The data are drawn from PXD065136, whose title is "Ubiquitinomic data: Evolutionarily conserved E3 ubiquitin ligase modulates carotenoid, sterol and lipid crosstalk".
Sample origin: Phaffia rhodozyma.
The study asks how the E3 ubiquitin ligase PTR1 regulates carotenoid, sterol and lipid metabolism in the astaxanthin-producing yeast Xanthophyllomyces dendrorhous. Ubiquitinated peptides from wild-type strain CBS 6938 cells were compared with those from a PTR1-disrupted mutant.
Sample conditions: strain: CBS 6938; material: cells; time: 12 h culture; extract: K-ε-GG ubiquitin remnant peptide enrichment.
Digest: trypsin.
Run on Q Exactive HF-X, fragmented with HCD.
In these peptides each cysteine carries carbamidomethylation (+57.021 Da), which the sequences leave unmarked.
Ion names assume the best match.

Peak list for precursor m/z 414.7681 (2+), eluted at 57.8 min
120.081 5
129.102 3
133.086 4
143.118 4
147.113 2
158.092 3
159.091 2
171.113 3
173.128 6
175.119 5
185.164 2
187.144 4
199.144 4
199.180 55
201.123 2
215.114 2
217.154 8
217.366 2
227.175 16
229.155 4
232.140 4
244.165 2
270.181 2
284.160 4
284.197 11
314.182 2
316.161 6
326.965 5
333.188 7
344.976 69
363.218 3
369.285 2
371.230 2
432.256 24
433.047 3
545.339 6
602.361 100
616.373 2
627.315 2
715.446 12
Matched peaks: 175.119 = y1, 232.140 = y2, 333.188 = y3, 432.256 = y4, 545.339 = y5, 602.361 = y6, 715.446 = y7, 227.175 = b2, 284.197 = b3, 158.092 = y1-NH3, 215.114 = y2-NH3, 316.161 = y3-NH3, 199.180 = a2, 143.118 = int. LG-CO, 171.113 = int. LG, 173.128 = int. VT-CO, 201.123 = int. VT, 270.181 = int. GIV, 371.230 = int. GIVT
Suggested sequence: LLGIVTGR 0.99
Molecular formula: C37H69N11O10 | Error: -1.5 ppm | Share of listed intensity explained: 67% | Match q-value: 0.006 | Protein match: Inosine-5'-monophosphate dehydrogenase (A0A0F7SXB9) | Protein positions: 162-169 | Residues whose order the peaks leave open: none